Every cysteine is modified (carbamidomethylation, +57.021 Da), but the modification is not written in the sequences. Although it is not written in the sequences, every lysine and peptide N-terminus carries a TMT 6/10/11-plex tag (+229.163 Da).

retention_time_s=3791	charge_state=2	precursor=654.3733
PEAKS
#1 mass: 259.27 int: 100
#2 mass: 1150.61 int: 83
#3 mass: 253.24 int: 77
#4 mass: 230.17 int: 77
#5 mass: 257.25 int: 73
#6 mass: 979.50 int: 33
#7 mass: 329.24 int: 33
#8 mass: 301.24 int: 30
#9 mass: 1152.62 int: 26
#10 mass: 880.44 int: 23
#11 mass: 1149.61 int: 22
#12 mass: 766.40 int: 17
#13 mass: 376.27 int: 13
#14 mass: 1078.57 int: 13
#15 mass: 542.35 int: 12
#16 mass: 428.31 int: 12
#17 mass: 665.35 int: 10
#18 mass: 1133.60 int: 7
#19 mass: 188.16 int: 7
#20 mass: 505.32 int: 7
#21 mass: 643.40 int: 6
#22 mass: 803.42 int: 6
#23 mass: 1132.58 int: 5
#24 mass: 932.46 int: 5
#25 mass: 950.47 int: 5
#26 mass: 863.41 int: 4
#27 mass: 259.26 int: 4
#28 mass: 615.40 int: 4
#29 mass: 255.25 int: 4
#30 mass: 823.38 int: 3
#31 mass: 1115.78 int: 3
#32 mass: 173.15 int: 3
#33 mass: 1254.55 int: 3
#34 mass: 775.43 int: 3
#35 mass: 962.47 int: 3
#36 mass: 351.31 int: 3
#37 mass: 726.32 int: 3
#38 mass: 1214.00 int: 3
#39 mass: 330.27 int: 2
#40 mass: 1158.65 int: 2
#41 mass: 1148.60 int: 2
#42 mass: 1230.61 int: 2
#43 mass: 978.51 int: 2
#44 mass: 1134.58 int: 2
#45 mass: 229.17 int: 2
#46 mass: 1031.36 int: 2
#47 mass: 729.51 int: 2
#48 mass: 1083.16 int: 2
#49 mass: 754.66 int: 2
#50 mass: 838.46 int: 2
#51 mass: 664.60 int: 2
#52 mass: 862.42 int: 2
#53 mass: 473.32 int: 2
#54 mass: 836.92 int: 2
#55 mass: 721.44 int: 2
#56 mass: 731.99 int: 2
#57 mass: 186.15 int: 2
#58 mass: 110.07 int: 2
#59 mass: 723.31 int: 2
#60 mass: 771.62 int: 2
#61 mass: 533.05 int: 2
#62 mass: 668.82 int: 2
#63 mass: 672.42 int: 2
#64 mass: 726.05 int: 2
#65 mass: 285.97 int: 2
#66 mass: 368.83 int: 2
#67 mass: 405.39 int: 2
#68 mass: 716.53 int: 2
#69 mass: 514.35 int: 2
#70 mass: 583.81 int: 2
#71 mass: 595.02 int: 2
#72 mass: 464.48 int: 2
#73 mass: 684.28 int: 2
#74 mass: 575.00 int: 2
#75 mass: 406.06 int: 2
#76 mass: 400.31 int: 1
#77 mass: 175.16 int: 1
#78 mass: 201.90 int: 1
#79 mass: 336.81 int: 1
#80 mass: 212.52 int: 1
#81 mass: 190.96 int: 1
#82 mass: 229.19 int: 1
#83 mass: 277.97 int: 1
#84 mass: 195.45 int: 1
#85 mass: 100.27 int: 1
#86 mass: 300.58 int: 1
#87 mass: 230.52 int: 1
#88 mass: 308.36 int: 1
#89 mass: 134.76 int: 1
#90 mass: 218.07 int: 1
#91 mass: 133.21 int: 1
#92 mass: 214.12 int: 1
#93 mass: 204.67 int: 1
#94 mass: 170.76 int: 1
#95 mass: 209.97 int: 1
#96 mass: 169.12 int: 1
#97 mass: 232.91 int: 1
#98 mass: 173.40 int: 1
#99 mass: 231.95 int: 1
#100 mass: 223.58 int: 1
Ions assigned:
* 230.17 = cleaved tag
* 979.50 = y(6)
* 329.24 = b(1)
* 301.24 = a(1)
* 880.44 = y(5)
* 766.40 = y(4)
* 376.27 = y(1)
* 542.35 = b(3)
* 428.31 = b(2)
* 665.35 = y(3)
* 505.32 = y(2)
* 643.40 = b(4)
* 803.42 = b(5)
* 863.41 = y(5)-NH3
* 615.40 = a(4)
* 775.43 = a(5)
* 962.47 = y(6)-NH3
* 862.42 = y(5)-H2O
* 514.35 = a(3)
* 400.31 = a(2)
Peptide candidates:
1. VVNTCEK [almost certain, 99%]
Molecular formula: C50[13C]8H100N12[15N]2O17S; Monoisotopic mass: 1306.7321 Da; Precursor error: -0.0 ppm; Explained intensity: 35%; Backbone bonds with an ion: 6 of 6; Residues whose order the peaks leave open: none

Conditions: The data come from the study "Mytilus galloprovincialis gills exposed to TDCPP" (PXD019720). The material is from Mytilus galloprovincialis. The digest was prepared with trypsin. Recorded on LTQ Orbitrap Elite.